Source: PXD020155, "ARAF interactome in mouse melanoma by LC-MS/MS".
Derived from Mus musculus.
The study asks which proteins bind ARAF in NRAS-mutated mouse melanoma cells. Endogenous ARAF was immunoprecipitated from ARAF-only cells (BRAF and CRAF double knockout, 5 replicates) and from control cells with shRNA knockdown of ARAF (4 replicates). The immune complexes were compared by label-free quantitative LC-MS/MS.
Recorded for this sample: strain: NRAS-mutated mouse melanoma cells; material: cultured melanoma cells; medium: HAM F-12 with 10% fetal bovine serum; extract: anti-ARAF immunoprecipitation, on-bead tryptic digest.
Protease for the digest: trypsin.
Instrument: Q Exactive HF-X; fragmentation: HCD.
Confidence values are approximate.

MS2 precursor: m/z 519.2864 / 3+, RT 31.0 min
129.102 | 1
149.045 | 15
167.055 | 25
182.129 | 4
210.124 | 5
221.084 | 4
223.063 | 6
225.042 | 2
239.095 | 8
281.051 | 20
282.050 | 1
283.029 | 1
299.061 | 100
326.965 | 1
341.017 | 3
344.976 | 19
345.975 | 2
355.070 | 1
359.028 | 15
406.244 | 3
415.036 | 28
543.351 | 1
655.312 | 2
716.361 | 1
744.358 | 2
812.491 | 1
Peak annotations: 543.351 [y5]; 812.491 [y8]; 744.358 [b7]; 129.102 [y1-H2O]; 655.312 [b6-H2O]
Proposed peptide: REQTASAPATPLVSK
Confidence: weak